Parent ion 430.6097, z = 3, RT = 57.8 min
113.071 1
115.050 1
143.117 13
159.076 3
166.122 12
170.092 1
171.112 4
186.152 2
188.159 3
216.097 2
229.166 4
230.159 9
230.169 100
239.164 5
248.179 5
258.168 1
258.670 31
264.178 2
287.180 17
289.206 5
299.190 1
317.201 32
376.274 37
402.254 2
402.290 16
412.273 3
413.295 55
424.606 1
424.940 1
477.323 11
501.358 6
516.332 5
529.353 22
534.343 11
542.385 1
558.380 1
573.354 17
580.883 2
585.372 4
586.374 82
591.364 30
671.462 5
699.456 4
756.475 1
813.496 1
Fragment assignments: 376.274: y(1), 477.323: y(2), 239.164: y(2)++, 534.343: y(3), 591.364: y(4), 317.201: b(1), 529.353: b(3), 586.374: b(4), 699.456: b(5), 756.475: b(6), 813.496: b(7), 230.159: y(2)-H2O++, 516.332: y(3)-H2O, 258.670: y(3)-H2O++, 573.354: y(4)-H2O, 287.180: y(4)-H2O++, 412.273: b(2)-H2O, 289.206: a(1), 402.290: a(2), 501.358: a(3), 558.380: a(4), 671.462: a(5), 424.606: prec-H2O+++, 115.050: int GG, 143.117: int GL-CO, 159.076: int GT, 171.112: int GL, 216.097: int GGT, 230.169: tag ion, 424.940: prec-H2O+++ iso1
Peptide candidates:
1) [+229.1629]-SLVGLGGTK[+229.1629] | very high
Theoretical neutral mass: 1288.8120 Da
Precursor mass error: -3.7 ppm
Bond coverage: 7 of 8
Source protein: Keratin, type II cytoskeletal 2 epidermal (KRT2, P35908)
Location: 62-70
Organism: Homo sapiens
Order not shown by the fragments: L2-V3

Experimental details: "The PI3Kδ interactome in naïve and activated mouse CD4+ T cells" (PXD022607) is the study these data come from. The analysed material came from Mus musculus. Experimental condition: material: CD4+ T cell blasts; extract: streptavidin affinity purification; mixed: p110δ-AviTag vs control pull-down, unstimulated vs TCR-stimulated. Proteolytic enzyme: trypsin. The instrument in this experiment was Q Exactive Plus; ions were fragmented by HCD.